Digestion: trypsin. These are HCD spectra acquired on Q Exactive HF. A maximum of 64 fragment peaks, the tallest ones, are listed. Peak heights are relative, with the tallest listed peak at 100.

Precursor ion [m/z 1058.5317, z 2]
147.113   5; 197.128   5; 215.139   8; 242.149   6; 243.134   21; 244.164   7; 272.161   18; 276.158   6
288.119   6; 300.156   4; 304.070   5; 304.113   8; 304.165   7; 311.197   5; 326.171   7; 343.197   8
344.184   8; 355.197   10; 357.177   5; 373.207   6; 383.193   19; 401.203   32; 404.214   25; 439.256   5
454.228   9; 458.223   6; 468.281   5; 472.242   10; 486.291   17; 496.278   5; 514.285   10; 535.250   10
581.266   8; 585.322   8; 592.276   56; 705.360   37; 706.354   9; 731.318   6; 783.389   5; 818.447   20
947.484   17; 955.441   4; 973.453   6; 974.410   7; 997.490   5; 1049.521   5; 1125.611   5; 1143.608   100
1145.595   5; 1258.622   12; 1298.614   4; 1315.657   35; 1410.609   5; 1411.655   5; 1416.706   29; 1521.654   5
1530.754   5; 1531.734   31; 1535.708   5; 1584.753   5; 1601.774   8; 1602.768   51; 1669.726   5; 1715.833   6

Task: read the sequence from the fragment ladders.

Precursor m/z = 1058.5317, charge = 2+, neutral mass = 2115.049 Da.

y series, reading in from the C-terminus, initial value water plus a proton (19.018):
y1 147.113: +128.095 = K
y2 276.158: +129.045 = E
y? 404.214: +128.056 = a gap consistent with Q, or A + G
y? 535.250: +131.036 = M
y? 592.276: +57.026 = G
y? 705.360: +113.084 = L/I
y? 818.447: +113.087 = L/I
y? 947.484: +129.037 = E
y? 1143.608: +196.124 = a gap consistent with P + V
y? 1258.622: +115.014 = D
y? 1315.657: +57.035 = G
y? 1416.706: +101.049 = T
y? 1531.734: +115.028 = perhaps D
y? 1602.768: +71.034 = A
y? 1715.833: +113.065 = L/I
Remaining mass between the last y ion and MH+: 400.22 = a gap of unknown composition

b ions in order from the N-terminus, measured from a proton (1.007):
b2 243.134: +242.127 = a gap consistent with E + L/I, or K + N
b3 344.184: +101.050 = T
b4 401.203: +57.019 = G
b5 514.285: +113.082 = L/I
b6 585.322: +71.037 = A
b? 973.453: +388.131 = a gap of unknown composition
b? 1298.614: +325.161 = a gap of unknown composition

Putting the steps together: {242.127}TGLA{115.028}TGD{196.124}ELLGM{128.056}EK. This is not a full sequence. L stands for leucine or isoleucine, which have the same mass.

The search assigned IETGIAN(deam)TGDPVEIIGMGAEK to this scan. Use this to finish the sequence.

242.127 = IE (calculated 242.127)
115.028 = N(deam) (calculated 115.027)
196.124 = PV (calculated 196.121)
128.056 = GA (calculated 128.059)
The peptide's calculated mass is 2115.041 Da.

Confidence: secure
Annotated peaks: 147.113 = y1 | 276.158 = y2 | 404.214 = y4 | 535.250 = y5 | 592.276 = y6 | 705.360 = y7 | 818.447 = y8 | 947.484 = y9 | 1143.608 = y11 | 1258.622 = y12 | 1315.657 = y13 | 1416.706 = y14 | 1531.734 = y15 | 1602.768 = y16 | 1715.833 = y17 | 243.134 = b2 | 344.184 = b3 | 401.203 = b4 | 514.285 = b5 | 585.322 = b6 | 973.453 = b10 | 1298.614 = b13 | 1125.611 = y11-18 | 1584.753 = y16-18 | 326.171 = b3-18 | 383.193 = b4-18 | 496.278 = b5-18 | 783.389 = b8-18 | 955.441 = b10-18 | 215.139 = a2 | 373.207 = a4 | 486.291 = a5 | 1049.521 = prec-18^2+ | 197.128 = PV internal | 242.149 = GIA internal | 272.161 = TGI internal | 288.119 = ETG internal | 300.156 = IAN(deam) internal | 343.197 = TGIA internal | 357.177 = GIAN(deam) internal | 439.256 = PVEI internal